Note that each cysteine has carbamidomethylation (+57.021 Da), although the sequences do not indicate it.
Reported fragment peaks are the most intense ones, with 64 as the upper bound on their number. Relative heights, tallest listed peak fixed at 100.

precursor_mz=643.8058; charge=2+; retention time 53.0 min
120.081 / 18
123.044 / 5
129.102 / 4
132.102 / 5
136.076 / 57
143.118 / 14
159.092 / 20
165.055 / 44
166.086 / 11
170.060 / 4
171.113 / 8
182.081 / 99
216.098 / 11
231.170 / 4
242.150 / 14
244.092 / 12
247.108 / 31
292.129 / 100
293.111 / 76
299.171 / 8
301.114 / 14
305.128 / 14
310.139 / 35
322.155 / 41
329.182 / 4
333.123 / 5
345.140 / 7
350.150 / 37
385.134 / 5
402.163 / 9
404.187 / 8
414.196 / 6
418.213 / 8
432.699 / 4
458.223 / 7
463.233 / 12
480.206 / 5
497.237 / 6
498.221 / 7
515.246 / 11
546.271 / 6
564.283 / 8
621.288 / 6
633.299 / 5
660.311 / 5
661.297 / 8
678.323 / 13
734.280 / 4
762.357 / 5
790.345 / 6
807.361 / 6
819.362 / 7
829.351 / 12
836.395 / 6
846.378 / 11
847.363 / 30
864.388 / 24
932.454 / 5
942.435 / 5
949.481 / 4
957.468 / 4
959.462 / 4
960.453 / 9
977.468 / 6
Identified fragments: immonium Y (136.076), GI-CO internal (143.118), immonium W (159.092), GI internal (171.113), y1 (182.081), TN internal (216.098), IQ internal (242.150), NE internal (244.092), y2-H2O (292.129), y2-NH3 (293.111), GIQ internal (299.171), NEG internal (301.114), y2 (310.139), a2 (322.155), LTN internal (329.182), TNE internal (345.140), b2 (350.150), TNEG internal (402.163), NEGI internal (414.196), LTNE internal (458.223), b3 (463.233), b4-H2O (546.271), b4 (564.283), b5-H2O (660.311), b5-NH3 (661.297), b5 (678.323), b6-NH3 (790.345), b6 (807.361), a7 (836.395), b7-H2O (846.378), b7-NH3 (847.363), b7 (864.388), a8 (949.481), b8-H2O (959.462), b8-NH3 (960.453), b8 (977.468)
Candidate peptides: {"WYLTNEGIQY": 0.99}
PTMs: none
Formula: C61H83N13O18
Monoisotopic mass: 1285.5979 Da
Explained intensity: 75%
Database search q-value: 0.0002
Protein's organism: Homo sapiens
Residues whose order the peaks leave open: W1-Y2

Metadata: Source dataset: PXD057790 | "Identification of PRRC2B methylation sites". The biological material was derived from Homo sapiens. The study asks whether arginines in the RG-rich regions of the human RNA-binding protein PRRC2B are methylated. HA-tagged PRRC2B was immunoprecipitated from transfected HEK 293T cells, digested with chymotrypsin and analysed by LC-MS/MS to map methylated arginines. The sample: strain: HEK 293T; extract: chymotrypsin digest. Cleavage enzyme: chymotrypsin. The mass spectrometer used was Q Exactive, with HCD as the fragmentation method.